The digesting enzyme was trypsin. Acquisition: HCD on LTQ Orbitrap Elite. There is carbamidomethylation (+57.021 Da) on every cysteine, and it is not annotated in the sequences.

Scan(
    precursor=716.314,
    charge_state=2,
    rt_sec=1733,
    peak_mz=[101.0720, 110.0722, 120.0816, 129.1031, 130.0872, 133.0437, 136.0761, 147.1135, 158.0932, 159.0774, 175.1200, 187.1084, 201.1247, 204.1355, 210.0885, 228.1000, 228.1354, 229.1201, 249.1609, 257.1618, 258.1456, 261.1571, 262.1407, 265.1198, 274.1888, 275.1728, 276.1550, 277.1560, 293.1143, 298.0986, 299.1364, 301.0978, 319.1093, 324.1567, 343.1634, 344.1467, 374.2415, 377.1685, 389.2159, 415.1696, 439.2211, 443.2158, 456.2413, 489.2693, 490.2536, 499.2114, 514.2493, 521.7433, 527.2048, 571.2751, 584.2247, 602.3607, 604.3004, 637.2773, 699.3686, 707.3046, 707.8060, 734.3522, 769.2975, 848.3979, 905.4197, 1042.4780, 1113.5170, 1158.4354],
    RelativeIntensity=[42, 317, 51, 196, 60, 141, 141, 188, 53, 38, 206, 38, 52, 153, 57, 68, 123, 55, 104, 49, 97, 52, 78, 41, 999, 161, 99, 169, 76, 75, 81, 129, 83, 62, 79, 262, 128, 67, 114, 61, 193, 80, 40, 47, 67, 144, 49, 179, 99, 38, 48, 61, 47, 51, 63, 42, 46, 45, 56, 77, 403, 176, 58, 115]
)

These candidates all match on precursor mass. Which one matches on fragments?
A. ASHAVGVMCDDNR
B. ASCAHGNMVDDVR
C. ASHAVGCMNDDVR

Option B.

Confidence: 0.99
Marked peaks: Imm-H (110.0722); Imm-C(cam) (133.0437); y(1)-NH3 (158.0932); b(2) (159.0774); y(1) (175.1200); y(2)-NH3 (257.1618); y(2) (274.1888); b(3)-H2O (301.0978); b(3) (319.1093); y(3) (389.2159); a(5) (499.2114); y(9)++ (521.7433); b(5) (527.2048); b(6) (584.2247); y(11)++ (637.2773); parent-H2O++ (707.3046); parent-NH3++ (707.8060); y(6) (734.3522); y(7) (848.3979); y(8) (905.4197); y(9) (1042.4780); y(10) (1113.5170); b(11) (1158.4354)